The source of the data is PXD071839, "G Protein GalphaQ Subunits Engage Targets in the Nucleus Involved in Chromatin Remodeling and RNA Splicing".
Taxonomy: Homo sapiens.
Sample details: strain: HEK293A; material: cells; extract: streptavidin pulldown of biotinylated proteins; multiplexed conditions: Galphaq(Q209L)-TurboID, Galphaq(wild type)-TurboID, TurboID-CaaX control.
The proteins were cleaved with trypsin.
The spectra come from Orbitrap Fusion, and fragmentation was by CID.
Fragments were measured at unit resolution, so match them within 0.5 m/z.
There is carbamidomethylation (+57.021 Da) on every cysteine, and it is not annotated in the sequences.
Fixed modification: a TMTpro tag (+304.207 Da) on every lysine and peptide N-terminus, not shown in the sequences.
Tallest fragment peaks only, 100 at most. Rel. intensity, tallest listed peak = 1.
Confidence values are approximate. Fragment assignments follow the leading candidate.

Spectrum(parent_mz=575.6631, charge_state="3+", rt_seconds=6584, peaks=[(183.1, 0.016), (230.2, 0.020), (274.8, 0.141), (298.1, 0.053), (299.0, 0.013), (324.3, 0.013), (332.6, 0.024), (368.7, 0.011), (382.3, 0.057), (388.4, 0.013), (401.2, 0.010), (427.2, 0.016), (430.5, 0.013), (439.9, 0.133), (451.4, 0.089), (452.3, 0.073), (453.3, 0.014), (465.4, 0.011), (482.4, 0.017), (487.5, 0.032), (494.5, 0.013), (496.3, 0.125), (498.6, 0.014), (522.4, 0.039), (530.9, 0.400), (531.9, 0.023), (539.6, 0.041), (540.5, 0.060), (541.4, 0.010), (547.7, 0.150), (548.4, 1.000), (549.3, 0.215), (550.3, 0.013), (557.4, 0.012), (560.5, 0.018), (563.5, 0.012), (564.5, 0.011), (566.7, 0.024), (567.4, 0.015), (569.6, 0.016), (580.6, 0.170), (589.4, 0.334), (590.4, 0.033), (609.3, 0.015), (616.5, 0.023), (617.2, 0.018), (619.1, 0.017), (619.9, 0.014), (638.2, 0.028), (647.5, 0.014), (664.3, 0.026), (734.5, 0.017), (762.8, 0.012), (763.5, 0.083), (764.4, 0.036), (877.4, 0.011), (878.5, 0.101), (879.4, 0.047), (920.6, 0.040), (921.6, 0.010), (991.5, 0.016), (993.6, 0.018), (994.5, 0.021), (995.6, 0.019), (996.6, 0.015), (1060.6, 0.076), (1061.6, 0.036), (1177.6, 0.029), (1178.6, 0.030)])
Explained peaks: 274.8 = y2++, 439.9 = b5++, 451.4 = y1, 487.5 = b6-H2O++, 496.3 = b6++, 522.4 = y7-H2O++, 530.9 = b7-H2O++, 548.4 = y2, 580.6 = b8-H2O++ or y8-NH3++, 664.3 = b3, 763.5 = b4, 764.4 = b4 isotope, 878.5 = b5, 879.4 = b5 isotope, 1060.6 = b7-H2O, 1177.6 = b8
Top candidate: M(+15.99)PDVDISVPK 99%
Modified residues: oxidation on M1
Calculated monoisotopic mass: 1723.9676 Da
Bond coverage: 6 of 9
Protein: Neuroblast differentiation-associated protein AHNAK (AHNAK, Q09666)
Neutral mass: 1723.967 Da
Residues whose order the peaks leave open: M1-D3, S7-V8